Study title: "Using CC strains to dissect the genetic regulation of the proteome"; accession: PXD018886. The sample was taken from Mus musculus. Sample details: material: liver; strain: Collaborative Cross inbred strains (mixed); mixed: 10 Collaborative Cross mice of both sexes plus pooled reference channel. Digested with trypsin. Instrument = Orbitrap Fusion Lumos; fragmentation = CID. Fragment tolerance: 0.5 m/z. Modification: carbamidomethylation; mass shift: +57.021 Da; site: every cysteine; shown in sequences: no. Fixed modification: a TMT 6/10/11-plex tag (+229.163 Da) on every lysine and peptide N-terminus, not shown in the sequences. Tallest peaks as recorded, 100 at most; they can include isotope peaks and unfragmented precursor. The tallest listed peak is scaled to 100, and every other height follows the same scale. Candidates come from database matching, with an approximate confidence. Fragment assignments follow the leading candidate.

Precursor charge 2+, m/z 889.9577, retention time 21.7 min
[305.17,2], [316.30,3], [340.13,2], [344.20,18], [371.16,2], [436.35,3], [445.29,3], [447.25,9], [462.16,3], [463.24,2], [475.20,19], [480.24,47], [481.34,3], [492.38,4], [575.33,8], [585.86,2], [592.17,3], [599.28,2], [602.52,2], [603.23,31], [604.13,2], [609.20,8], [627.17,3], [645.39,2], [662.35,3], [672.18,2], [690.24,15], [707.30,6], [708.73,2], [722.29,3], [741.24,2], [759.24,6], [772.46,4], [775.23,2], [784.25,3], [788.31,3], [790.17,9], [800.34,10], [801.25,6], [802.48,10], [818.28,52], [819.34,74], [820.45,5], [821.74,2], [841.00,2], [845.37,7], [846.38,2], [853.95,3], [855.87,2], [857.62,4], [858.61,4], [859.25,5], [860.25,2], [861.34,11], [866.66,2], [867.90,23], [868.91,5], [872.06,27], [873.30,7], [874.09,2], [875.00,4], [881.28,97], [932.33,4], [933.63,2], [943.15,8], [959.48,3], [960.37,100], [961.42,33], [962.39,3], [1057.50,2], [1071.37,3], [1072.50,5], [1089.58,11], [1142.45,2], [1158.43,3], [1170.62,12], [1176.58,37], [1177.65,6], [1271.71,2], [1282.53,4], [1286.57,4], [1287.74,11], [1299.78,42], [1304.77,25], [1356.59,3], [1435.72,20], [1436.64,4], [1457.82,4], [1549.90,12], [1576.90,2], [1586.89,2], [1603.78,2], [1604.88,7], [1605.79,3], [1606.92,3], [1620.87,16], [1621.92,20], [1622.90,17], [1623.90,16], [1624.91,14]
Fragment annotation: y4 at 480.24, y5 at 609.20, y6 at 722.29, y7 at 819.34, y10 at 1089.58, y11 at 1176.58, y12 at 1304.77, y13 at 1435.72, b1 at 344.20, b2 at 475.20, b3 at 603.23, b4 at 690.24, b5 at 818.28, b7 at 960.37, b8 at 1057.50, b9 at 1170.62, b10 at 1299.78, b11 at 1356.59, b12 at 1457.82, b13 at 1604.88, y4-18 at 462.16, y5-17 at 592.17, y7-17 at 802.48, y10-17 at 1072.50, y11-18 at 1158.43, y12-18 at 1286.57, y12-17 at 1287.74, b4-18 at 672.18, b5-18 at 800.34, b10-17 at 1282.53, a1 at 316.30, a2 at 447.25, a3 at 575.33, a4 at 662.35, a6 at 861.34, a10 at 1271.71, parent-18(2+) at 881.28, b3 isotope at 604.13, y7 isotope at 820.45, y11 isotope at 1177.65, y13 isotope at 1436.64, b13 isotope at 1605.79
Candidates:
- NMQSQAAPLEGTFR (secure, 99%)
Monoisotopic mass: 1777.8984 Da | Residues whose order the peaks leave open: none